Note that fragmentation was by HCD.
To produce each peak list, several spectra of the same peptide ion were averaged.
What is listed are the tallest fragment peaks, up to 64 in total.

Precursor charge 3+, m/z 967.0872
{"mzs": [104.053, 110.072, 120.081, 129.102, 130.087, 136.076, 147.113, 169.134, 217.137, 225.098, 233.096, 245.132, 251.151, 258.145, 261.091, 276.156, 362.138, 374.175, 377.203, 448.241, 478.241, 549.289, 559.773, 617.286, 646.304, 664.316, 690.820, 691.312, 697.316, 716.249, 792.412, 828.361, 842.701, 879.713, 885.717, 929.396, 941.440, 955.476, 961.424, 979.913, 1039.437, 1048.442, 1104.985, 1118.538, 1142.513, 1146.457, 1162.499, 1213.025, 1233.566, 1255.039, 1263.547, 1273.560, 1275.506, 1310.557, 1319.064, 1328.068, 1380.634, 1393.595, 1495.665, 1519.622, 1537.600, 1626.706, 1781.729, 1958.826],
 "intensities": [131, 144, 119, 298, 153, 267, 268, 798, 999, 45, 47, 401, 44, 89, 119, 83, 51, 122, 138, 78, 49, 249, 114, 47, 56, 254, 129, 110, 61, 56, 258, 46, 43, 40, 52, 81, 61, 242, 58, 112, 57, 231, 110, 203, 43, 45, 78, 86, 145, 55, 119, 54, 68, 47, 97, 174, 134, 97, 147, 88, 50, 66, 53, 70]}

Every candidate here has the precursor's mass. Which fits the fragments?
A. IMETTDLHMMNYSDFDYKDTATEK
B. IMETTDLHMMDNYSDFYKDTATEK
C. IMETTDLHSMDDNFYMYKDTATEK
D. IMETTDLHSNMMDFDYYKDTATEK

The answer is D. For the b and y ions, the match counts are 22 for A, 22 for B, 22 for C and 33 for D.

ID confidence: 0.99
What each peak is:
mz,ion
104.05,immonium M
110.07,immonium H
120.08,immonium F
129.10,y1-18
130.09,y1-17
136.08,immonium Y
147.11,y1
217.14,a2
225.10,internal-HS
233.10,internal-ME-28
245.13,b2
251.15,internal-LH
258.15,y2-18
261.09,internal-ME
276.16,y2
362.14,internal-MET
374.18,b3
377.20,y3
448.24,y4
478.24,y8^2
549.29,y5
559.77,y9^2
617.29,y10^2
646.30,y6-18
664.32,y6
690.82,y11^2
691.31,y11^2 iso1
792.41,y7
842.70,y21^3
885.72,y22^3
929.40,y23^3
941.44,b8
955.48,y8
979.91,y16^2
1039.44,y17-18^2
1048.44,y17^2
1104.99,y18^2
1118.54,y9
1142.51,b10
1162.50,y19^2
1213.03,y20^2
1233.57,y10
1255.04,y21-17^2
1263.55,y21^2
1273.56,b11
1319.06,y22-18^2
1328.07,y22^2
1380.63,y11
1393.60,y23^2
1495.67,y12
1519.62,b13
1626.71,y13
1781.73,b15
1958.83,y16